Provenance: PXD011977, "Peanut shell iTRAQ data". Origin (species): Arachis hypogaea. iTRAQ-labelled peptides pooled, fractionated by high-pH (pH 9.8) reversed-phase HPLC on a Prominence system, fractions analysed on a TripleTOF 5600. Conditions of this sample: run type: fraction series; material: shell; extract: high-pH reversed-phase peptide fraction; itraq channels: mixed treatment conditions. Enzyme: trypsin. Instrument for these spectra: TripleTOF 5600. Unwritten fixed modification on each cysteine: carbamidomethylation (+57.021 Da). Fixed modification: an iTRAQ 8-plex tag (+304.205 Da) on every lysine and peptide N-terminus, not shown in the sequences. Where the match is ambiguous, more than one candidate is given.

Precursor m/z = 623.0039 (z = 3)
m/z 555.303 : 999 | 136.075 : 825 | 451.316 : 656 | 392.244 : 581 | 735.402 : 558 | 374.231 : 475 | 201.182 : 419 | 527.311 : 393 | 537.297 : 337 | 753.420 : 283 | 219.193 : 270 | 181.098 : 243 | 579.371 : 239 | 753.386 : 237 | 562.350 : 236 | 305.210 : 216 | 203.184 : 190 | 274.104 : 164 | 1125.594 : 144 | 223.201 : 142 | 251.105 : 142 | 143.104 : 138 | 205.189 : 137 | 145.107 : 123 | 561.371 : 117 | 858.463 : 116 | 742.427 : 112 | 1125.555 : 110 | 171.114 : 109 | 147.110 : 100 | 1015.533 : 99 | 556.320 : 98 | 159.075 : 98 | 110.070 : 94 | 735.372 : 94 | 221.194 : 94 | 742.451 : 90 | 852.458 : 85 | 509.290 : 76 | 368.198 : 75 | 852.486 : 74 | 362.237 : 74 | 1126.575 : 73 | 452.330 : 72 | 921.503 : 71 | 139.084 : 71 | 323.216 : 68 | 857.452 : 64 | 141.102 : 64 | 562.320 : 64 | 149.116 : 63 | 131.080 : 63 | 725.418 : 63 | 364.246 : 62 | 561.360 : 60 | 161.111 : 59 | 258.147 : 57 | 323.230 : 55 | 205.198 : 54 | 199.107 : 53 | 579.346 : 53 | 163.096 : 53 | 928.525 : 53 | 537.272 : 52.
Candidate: SYPTVSADYQK
Probability correct: 99%
Mass error: -4.6 ppm | Observed mass: 1865.990 Da
Identified fragments:
y1 +K	451.316
y2 +Q	579.371
y3 +Y	742.451
y4 +D	857.452
y6 +SA	1015.533
b1 +S	392.244
b2 +Y	555.303
b4 +PT	753.420
b5 +V	852.486
b8 +SAD	1125.555
y2-H2O	561.360
y2-NH3	562.350
y3-NH3	725.418
b2-H2O	537.297
b4-H2O	735.402
b6-H2O	921.503
a1	364.246
a2	527.311
internal SA-CO	131.080
internal SA	159.075
internal PT-CO	171.114
internal PT-H2O	181.098
internal PT	199.107
internal SAD	274.104
Imm-Y	136.075
whole tag	305.210